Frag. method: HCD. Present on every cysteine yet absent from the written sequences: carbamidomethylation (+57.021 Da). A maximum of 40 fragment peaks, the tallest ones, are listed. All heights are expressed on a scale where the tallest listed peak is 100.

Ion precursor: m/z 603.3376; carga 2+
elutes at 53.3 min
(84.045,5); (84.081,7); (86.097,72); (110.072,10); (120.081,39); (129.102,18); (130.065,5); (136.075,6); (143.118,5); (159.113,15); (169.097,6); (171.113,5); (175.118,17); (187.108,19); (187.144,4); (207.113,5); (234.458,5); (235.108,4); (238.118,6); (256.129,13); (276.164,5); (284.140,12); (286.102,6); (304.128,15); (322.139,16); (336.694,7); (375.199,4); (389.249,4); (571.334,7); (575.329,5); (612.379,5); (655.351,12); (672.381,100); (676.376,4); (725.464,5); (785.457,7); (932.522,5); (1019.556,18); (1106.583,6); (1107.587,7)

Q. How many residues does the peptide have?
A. 10 amino acid residues.

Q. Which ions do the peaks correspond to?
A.
276.164,y2
389.249,y3
575.329,y4
672.381,y5
336.694,y5^2
785.457,y6
932.522,y7
1019.556,y8
1106.583,y9
187.108,b2
655.351,y5-17
169.097,b2-18
256.129,b3-18
159.113,a2
207.113,internal-SF-28
235.108,internal-SF
284.140,internal-PW
304.128,internal-SSF-18
322.139,internal-SSF
86.097,immonium L/I
120.081,immonium F
1107.587,y9 iso1

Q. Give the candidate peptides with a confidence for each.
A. VSSFLPWIRT
Confidence: near certain

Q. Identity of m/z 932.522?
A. The signal at m/z 932.522 corresponds to y7, namely the last 7 residues (FLPWIRT), charge 1+.